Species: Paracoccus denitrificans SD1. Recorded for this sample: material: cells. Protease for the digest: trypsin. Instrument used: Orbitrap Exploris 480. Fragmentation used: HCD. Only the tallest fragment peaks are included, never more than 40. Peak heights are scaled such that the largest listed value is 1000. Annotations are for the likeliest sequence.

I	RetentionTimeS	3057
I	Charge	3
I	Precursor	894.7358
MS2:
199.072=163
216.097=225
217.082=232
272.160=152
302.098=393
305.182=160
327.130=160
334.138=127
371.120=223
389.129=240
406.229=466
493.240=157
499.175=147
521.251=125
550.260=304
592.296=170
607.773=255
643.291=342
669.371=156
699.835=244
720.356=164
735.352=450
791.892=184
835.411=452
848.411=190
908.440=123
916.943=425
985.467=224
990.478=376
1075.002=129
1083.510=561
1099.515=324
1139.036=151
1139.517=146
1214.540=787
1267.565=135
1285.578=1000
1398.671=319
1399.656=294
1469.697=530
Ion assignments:
| m/z | ion |
|---|---|
| 305.182 | y3 +GTK |
| 406.229 | y4 +T |
| 521.251 | y5 +D |
| 592.296 | y6 +A |
| 720.356 | y7 +Q |
| 848.411 | y8 +Q |
| 985.467 | y9 +H |
| 493.240 | y9 2+ |
| 1099.515 | y10 +N |
| 550.260 | y10 2+ |
| 1214.540 | y11 +N(+0.98) |
| 607.773 | y11 2+ |
| 1285.578 | y12 +A |
| 643.291 | y12 2+ |
| 1398.671 | y13 +I |
| 699.835 | y13 2+ |
| 1469.697 | y14 +A |
| 735.352 | y14 2+ |
| 791.892 | y15 2+ +I |
| 835.411 | y16 2+ +S |
| 916.943 | y17 2+ +Y |
| 990.478 | y18 2+ +F |
| 1083.510 | y20 2+ +GE |
| 302.098 | b3 +GDE |
| 389.129 | b4 +S |
| 1267.565 | y12-H2O |
| 1075.002 | y20-NH3 2+ |
| 371.120 | b4-H2O |
| 499.175 | b5-H2O |
| 199.072 | ES-H2O internal |
| 216.097 | SQ internal |
| 217.082 | ES internal |
| 272.160 | SIA internal |
| 334.138 | GEF internal |
Top candidate: GDESQGEFYSIAIAN(+0.98)NHQQADTGTK
Conf.: high, 95%
Other candidates: none
Formula: C112H168N32O45
Monoisotopic mass: 2681.1841 Da
Cleavages seen: 19 of 24
Protein match: Iron-regulated ABC transporter membrane component SufB (Pden_3964, A1B936)
Location: 349-373
Species: Paracoccus denitrificans
Order taken from the database: G1-E3, G6-E7, G23-K25